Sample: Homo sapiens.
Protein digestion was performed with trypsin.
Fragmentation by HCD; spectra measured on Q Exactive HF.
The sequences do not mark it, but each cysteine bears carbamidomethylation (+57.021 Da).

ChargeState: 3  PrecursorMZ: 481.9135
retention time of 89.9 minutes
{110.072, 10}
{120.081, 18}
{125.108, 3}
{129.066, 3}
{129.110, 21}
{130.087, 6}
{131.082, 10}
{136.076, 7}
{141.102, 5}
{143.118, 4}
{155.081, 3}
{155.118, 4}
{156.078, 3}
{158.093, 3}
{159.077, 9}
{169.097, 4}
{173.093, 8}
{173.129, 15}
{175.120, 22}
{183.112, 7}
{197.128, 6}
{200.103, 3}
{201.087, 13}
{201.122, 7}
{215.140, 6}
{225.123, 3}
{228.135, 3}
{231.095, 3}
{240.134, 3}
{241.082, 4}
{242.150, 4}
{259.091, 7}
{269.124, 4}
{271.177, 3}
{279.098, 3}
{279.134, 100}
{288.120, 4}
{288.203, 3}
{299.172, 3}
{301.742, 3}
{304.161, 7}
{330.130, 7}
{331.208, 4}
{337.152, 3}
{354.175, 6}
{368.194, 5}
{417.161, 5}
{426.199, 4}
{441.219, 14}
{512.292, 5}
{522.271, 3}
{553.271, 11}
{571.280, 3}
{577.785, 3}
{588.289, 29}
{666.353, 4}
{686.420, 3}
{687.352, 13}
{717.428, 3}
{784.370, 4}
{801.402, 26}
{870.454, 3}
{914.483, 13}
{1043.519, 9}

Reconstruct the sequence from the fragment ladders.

The precursor's neutral mass is 1442.719 Da, given m/z 481.9135 and charge 3+.

y-ion ladder, read starting at the C-terminus, from H2O plus a proton (19.018):
y1 175.120: +156.102 = R
y2 304.161: +129.041 = E
y3 441.219: +137.058 = H
y4 588.289: +147.070 = F
y5 687.352: +99.063 = V
y6 801.402: +114.050 = N
y7 914.483: +113.081 = L/I
y8 1043.519: +129.036 = E
From the end of the y ladder to the whole peptide (MH+): 400.21 = residues left unassigned

Together the steps give <400.21>ELNVFHER, with each open stretch written as its mass. Leu and Ile weigh the same, so both are written L.

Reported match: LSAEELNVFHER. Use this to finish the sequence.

LSAE accounts for the 400.21 gap (calc. 400.196).
Peptide mass: 1442.715 Da (calculated).

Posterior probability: 99%
Peak identities:
mz,ion
175.12,y1
304.16,y2
441.22,y3
588.29,y4
687.35,y5
801.40,y6
914.48,y7
1043.52,y8
522.27,y8^2
201.12,b2
158.09,y1-NH3
784.37,y6-NH3
577.79,y9-H2O^2
183.11,b2-H2O
173.13,a2
288.12,internal-SAE
330.13,internal-AEE
417.16,internal-SAEE
110.07,imm(H)
120.08,imm(F)